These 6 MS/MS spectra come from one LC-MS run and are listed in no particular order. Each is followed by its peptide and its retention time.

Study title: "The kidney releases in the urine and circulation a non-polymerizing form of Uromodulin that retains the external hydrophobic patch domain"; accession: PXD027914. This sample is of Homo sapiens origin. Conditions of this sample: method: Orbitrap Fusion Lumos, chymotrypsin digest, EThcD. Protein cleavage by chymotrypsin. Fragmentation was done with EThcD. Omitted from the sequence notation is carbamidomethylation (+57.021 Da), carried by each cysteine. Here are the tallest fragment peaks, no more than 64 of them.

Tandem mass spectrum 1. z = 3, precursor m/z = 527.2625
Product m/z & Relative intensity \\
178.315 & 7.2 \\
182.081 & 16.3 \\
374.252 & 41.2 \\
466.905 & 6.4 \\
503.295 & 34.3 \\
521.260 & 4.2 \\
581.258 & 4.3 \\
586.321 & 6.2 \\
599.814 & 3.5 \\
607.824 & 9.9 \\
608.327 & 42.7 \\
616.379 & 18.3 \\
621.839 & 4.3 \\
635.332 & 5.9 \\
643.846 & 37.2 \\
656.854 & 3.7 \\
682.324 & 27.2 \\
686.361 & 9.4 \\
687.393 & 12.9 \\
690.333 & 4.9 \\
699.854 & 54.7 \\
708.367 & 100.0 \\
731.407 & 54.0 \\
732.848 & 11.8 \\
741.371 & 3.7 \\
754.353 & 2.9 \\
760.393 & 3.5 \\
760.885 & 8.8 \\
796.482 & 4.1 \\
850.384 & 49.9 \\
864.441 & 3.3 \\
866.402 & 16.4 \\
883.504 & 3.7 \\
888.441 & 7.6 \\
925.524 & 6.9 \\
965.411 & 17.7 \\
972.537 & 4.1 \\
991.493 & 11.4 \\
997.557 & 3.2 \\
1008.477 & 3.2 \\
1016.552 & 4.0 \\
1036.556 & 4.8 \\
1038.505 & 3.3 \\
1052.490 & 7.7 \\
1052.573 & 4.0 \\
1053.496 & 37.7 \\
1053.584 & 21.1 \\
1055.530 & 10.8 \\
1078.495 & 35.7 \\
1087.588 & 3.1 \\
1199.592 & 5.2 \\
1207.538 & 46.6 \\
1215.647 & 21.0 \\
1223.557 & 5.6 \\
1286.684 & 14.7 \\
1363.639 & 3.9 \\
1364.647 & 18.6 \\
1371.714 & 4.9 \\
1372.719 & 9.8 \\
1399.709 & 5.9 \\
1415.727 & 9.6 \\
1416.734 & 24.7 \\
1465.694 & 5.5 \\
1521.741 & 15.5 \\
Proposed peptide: VTRELDREAQAEY 99%
Ion assignments: 182.081 (y1); 374.252 (c3); 503.295 (c4); 521.260 (precursor-H2O 3+); 581.258 (y5); 599.814 (b10 2+); 608.327 (c10 2+); 616.379 (c5); 635.332 (b11 2+); 643.846 (c11 2+); 682.324 (z11 2+); 690.333 (y11 2+); 699.854 (b12 2+); 708.367 (c12 2+); 731.407 (c6); 732.848 (z12 2+); 850.384 (z7); 866.402 (y7); 965.411 (z8); 1016.552 (c8); 1078.495 (z9); 1087.588 (c9); 1207.538 (z10); 1215.647 (c10); 1223.557 (y10); 1286.684 (c11); 1363.639 (z11); 1364.647 (z11+H); 1415.727 (c12); 1465.694 (z12+H)
tR = 21.6 min

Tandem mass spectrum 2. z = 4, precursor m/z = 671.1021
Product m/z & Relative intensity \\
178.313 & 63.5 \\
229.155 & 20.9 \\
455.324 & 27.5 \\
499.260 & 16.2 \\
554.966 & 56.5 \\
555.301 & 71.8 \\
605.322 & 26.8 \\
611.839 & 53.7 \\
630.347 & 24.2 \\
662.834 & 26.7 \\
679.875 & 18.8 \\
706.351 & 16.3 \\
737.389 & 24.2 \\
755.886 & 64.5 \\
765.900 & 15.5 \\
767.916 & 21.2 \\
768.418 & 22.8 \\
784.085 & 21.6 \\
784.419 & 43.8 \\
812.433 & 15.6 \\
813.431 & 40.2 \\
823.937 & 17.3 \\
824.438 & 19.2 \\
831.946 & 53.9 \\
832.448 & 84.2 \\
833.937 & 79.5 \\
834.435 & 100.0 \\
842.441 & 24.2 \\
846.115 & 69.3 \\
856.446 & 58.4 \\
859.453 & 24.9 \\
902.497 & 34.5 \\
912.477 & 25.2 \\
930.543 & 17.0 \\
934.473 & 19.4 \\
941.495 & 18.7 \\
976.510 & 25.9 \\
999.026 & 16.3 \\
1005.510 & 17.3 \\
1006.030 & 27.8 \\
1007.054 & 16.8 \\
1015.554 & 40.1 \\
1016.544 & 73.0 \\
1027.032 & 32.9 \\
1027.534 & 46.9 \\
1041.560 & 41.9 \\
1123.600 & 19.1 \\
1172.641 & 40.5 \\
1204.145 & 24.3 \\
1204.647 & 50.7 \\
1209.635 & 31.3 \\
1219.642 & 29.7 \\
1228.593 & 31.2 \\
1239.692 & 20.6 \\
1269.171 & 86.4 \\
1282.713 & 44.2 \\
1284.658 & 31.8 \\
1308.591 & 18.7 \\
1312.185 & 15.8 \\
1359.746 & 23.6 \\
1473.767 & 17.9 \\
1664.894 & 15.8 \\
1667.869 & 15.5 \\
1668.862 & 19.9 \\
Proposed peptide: EELQITAGRHGDSVRNSKIEISEL 99%
Ion assignments: 605.322 (c11 2+); 630.347 (c5); 662.834 (c12 2+); 679.875 (z12 2+); 706.351 (c13 2+); 737.389 (z13 2+); 755.886 (c14 2+); 765.900 (z14 2+); 784.419 (c21 3+); 813.431 (c22 3+); 833.937 (c15 2+); 834.435 (z15 2+); 846.115 (z23 3+); 856.446 (c23 3+); 859.453 (c8); 902.497 (z8); 912.477 (z16 2+); 934.473 (c17 2+); 976.510 (z18 2+); 1015.554 (c9); 1016.544 (z9); 1027.032 (z19 2+); 1027.534 (z19 2+ M+1); 1172.641 (z10); 1204.145 (z22 2+); 1204.647 (z22 2+ M+1); 1209.635 (c11); 1219.642 (c22 2+); 1359.746 (z12+H); 1473.767 (z13); 1668.862 (z15+H)
tR = 60.9 min

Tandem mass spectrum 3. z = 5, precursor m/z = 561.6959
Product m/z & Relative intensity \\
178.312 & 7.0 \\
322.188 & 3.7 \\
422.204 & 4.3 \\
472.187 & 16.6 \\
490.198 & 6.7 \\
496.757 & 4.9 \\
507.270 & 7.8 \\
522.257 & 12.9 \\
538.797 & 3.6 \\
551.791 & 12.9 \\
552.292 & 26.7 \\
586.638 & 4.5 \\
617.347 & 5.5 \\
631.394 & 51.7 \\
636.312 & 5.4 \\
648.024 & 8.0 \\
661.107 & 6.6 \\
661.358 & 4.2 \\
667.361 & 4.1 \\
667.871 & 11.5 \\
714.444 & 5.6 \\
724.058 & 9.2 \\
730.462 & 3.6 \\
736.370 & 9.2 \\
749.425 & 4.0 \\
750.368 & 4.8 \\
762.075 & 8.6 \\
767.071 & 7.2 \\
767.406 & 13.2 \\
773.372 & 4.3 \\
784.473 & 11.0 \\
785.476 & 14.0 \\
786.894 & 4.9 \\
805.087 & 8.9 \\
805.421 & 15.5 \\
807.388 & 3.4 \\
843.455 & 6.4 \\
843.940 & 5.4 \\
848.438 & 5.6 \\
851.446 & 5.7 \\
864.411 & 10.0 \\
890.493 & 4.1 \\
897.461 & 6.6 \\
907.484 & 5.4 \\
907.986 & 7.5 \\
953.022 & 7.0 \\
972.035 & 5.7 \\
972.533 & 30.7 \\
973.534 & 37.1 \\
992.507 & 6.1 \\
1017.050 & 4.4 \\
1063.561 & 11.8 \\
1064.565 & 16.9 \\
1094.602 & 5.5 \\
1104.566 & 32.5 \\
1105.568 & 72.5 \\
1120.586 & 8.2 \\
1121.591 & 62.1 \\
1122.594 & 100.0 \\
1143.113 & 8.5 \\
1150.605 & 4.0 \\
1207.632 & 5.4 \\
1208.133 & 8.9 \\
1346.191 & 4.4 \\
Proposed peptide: VFEEDIGGKKLTEIINTQHENVKY 99%
Ion assignments: 496.757 (c9 2+); 507.270 (z4); 522.257 (c4); 552.292 (b10 2+); 617.347 (c11 2+); 636.312 (z5); 648.024 (z16 3+); 667.871 (c12 2+); 724.058 (c19 3+); 736.370 (z12 2+); 750.368 (c6); 762.075 (z20 3+); 767.071 (c20 3+); 767.406 (c20 3+ M+1); 773.372 (z6); 786.894 (z13 2+); 805.087 (c21 3+); 805.421 (c21 3+ M+1); 807.388 (c7); 851.446 (y14 2+); 864.411 (c8); 907.484 (z15 2+); 907.986 (z15 2+ M+1); 953.022 (c17 2+); 992.507 (c9); 1017.050 (c18 2+)
tR = 83.1 min

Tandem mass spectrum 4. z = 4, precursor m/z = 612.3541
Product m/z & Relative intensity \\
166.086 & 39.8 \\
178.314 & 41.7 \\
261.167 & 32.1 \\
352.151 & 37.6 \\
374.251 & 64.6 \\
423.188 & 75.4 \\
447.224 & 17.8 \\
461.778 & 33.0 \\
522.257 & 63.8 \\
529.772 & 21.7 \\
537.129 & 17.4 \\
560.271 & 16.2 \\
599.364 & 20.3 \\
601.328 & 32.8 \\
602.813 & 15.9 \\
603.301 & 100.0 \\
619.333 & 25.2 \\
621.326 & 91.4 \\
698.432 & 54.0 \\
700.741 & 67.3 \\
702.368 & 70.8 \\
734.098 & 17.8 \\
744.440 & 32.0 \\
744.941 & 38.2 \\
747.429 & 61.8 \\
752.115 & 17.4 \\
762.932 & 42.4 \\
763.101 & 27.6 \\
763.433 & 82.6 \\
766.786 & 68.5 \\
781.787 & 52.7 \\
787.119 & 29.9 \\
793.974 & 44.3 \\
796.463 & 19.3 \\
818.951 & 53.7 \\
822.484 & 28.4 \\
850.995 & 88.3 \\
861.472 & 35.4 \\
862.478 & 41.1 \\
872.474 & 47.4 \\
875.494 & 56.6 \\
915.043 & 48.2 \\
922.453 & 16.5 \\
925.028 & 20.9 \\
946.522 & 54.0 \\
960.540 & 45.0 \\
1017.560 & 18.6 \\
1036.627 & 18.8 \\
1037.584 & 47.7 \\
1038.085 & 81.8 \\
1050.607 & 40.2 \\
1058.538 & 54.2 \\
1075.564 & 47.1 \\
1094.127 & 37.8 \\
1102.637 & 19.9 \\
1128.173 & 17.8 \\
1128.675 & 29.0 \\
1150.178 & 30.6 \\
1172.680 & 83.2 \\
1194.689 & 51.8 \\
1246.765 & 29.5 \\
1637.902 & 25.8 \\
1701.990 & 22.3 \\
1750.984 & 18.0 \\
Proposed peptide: SRLQPVLQPLPSPGVGGKRDVVF 99%
Ion assignments: 166.086 (y1); 261.167 (c2); 374.251 (c3); 461.778 (b8 2+); 599.364 (c5); 601.328 (z12 2+); 619.333 (z5); 698.432 (c6); 700.741 (c20 3+); 744.440 (c14 2+); 744.941 (c14 2+ M+1); 747.429 (z6); 762.932 (y15 2+); 766.786 (c22 3+); 781.787 (z22 3+); 787.119 (y22 3+); 793.974 (c15 2+); 818.951 (z16 2+); 822.484 (c16 2+); 850.995 (c17 2+); 861.472 (z8); 862.478 (z8+H); 875.494 (z17 2+); 915.043 (c18 2+); 925.028 (z18 2+); 960.540 (z9); 1017.560 (z10); 1036.627 (c9); 1037.584 (z20 2+); 1038.085 (z20 2+ M+1); 1050.607 (c20 2+); 1094.127 (z21 2+); 1246.765 (c11); 1637.902 (z16+H); 1750.984 (z17+H)
tR = 88.1 min

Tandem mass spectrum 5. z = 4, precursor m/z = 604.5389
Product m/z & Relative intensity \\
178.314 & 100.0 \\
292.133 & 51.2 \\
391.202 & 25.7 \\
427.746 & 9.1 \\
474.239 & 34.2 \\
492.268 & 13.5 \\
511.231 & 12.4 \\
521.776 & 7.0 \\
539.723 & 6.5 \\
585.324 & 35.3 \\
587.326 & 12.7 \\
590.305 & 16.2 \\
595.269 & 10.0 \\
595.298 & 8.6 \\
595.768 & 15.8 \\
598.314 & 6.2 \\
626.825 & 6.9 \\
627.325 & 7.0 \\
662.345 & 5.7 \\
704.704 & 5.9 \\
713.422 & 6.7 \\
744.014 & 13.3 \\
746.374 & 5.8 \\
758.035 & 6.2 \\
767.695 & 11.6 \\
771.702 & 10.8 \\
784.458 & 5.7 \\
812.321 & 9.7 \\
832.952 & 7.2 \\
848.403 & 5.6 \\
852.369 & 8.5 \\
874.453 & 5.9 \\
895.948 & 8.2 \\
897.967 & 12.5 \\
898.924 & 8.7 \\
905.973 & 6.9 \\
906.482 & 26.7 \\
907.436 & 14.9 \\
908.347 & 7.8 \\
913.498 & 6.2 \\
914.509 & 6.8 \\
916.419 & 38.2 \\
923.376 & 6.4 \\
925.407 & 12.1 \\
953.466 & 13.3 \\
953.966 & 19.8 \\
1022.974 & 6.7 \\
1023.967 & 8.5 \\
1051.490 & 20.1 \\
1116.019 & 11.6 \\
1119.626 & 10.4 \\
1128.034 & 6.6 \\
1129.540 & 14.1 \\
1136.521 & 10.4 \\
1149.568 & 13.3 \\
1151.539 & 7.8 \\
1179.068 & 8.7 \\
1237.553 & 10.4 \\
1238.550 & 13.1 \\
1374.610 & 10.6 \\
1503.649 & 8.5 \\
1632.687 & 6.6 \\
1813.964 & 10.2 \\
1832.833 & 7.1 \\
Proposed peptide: SGWYDADLSPAGHEEAKRGGQAL 99%
Ion assignments: 511.231 (c4); 521.776 (z10 2+); 585.324 (z6); 590.305 (z11 2+); 598.314 (y11 2+); 626.825 (y12 2+); 627.325 (y12 2+ M+1); 662.345 (y13 2+); 713.422 (z7); 744.014 (c21 3+); 746.374 (z15 2+); 767.695 (c22 3+); 784.458 (z8); 812.321 (c7); 852.369 (c16 2+); 895.948 (z18 2+); 913.498 (z9); 914.509 (z9+H); 916.419 (c17 2+); 925.407 (c8); 953.466 (z19 2+); 953.966 (z19 2+ M+1); 1022.974 (c19 2+); 1051.490 (c20 2+); 1128.034 (z21 2+); 1237.553 (c12); 1238.550 (c12 M+1); 1374.610 (c13); 1503.649 (c14); 1632.687 (c15)
tR = 56.6 min

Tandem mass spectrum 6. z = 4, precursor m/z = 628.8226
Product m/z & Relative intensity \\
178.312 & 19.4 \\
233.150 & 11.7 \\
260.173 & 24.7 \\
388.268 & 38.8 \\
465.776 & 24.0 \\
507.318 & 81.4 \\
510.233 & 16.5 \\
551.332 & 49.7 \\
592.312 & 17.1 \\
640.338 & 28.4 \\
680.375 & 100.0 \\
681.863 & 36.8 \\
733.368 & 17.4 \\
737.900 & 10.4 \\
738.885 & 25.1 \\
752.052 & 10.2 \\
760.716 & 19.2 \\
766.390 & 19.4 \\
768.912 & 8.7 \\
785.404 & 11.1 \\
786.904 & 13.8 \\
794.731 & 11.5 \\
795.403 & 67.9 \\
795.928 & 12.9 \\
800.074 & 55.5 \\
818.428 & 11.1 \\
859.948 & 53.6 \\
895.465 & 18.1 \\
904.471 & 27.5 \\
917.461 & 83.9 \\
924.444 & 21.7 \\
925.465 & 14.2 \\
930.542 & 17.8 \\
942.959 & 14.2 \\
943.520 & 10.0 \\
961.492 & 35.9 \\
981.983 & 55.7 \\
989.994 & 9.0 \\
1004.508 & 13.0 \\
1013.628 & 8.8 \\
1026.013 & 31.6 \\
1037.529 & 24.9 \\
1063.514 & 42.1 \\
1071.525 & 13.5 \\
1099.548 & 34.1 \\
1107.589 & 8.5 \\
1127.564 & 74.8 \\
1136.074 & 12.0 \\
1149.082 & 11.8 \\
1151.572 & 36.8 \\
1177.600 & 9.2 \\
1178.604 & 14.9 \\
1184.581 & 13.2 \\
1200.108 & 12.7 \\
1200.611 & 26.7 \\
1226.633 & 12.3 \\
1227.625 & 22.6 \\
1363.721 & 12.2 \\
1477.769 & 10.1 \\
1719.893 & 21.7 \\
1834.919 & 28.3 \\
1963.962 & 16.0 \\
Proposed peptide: KNKYEDEINKRTAAENEFVTL 99%
Ion assignments: 233.150 (y2); 260.173 (c2); 388.268 (c3); 551.332 (c4); 592.312 (z5); 640.338 (c10 2+); 680.375 (c5); 681.863 (z12 2+); 733.368 (c18 3+); 738.885 (z13 2+); 760.716 (b19 3+); 766.390 (c19 3+); 768.912 (c12 2+); 795.403 (c6); 800.074 (c20 3+); 859.948 (z15 2+); 904.471 (c15 2+); 917.461 (z16 2+); 924.444 (c7); 925.465 (y16 2+); 961.492 (c16 2+); 981.983 (z17 2+); 989.994 (y17 2+); 1026.013 (c17 2+); 1037.529 (c8); 1063.514 (z18 2+); 1071.525 (y18 2+); 1099.548 (c18 2+); 1127.564 (z19 2+); 1149.082 (c19 2+); 1151.572 (c9); 1184.581 (z20 2+); 1363.721 (z12+H); 1477.769 (z13+H); 1719.893 (z15+H); 1834.919 (z16+H); 1963.962 (z17+H)
tR = 60.5 min